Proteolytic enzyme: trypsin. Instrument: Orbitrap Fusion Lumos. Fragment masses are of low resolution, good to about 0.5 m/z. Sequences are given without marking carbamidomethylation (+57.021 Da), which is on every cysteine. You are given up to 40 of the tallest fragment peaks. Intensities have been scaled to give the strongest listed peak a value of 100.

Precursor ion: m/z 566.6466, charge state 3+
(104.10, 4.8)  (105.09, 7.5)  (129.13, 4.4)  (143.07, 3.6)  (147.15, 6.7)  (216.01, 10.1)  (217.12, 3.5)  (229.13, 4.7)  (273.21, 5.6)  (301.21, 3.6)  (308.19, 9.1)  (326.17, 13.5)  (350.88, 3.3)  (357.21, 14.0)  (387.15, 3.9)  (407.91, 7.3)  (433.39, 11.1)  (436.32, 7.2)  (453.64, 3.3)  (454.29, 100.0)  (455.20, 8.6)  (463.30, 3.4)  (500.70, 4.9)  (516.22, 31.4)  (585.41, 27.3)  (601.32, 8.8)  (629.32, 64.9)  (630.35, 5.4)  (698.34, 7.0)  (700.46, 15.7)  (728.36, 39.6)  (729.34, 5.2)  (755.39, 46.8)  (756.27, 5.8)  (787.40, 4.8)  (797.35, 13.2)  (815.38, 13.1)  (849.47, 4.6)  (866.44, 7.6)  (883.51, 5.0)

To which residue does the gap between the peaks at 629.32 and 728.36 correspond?
gap=99.04; residue=valine (V); residue mass=99.07

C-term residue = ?
Lysine, symbol K.

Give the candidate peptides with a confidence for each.
TREELVSQGIMPPLK
ID confidence: 99%
Alternative assignments: -

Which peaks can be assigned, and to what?
454.29 [y4], 629.32 [b5], 755.39 [y7], 728.36 [b6], 516.22 [b4], 585.41 [y5], 700.46 [a6], 357.21 [y3], 797.35 [b7-H2O], 815.38 [b7], 433.39 [y8-H2O++], 601.32 [a5], 455.20 [y4 13C], 866.44 [y8-NH3], 436.32 [y4-H2O], 698.34 [y6], 147.15 [y1], 756.27 [y7 13C], 630.35 [b5 13C], 729.34 [b6 13C], 883.51 [y8], 500.70 [b9++], 104.10 [Imm-M], 129.13 [y1-H2O], 387.15 [b3], 463.30 [b8-H2O++]

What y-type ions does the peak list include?
y1, y3, y4, y5, y6, y7 and y8.

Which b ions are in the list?
b3, b4, b5, b6, b7 and b9.

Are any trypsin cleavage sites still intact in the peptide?
1, C-terminal to R2.